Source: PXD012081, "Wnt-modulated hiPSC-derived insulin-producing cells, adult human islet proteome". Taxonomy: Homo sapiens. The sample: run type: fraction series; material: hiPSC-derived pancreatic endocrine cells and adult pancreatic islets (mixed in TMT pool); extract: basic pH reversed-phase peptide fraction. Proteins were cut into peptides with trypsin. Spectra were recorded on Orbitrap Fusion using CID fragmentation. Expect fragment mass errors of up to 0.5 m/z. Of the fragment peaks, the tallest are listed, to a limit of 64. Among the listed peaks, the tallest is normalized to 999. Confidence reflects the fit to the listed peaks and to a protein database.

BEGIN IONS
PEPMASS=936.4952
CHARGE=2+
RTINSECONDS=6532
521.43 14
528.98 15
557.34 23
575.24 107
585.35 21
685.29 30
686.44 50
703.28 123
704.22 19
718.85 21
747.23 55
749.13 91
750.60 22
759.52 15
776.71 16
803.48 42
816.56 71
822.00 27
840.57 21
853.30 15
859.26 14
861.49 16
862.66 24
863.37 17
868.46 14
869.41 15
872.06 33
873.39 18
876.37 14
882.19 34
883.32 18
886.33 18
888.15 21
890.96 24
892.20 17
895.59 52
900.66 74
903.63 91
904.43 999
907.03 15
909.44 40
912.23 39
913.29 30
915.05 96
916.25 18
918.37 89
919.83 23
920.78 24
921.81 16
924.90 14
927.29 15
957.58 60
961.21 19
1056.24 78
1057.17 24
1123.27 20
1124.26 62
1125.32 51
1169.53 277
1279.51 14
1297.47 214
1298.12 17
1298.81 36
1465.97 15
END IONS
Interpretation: [TMT6plex]-EATDTPIVIQPASATE [highly likely]
Mods: a TMT 6/10/11-plex tag on the N-terminus; Mass error: +1.7 ppm; Explained intensity: 27%; Bonds covered: 4 of 15; Cleavage: one end was not made by the enzyme
Assigned peaks:
1169.53  b9
1297.47  b10
703.28  y7
575.24  y6
915.05  y9
957.58  b7
747.23  b5
685.29  y7-H2O
704.22  y7 isotope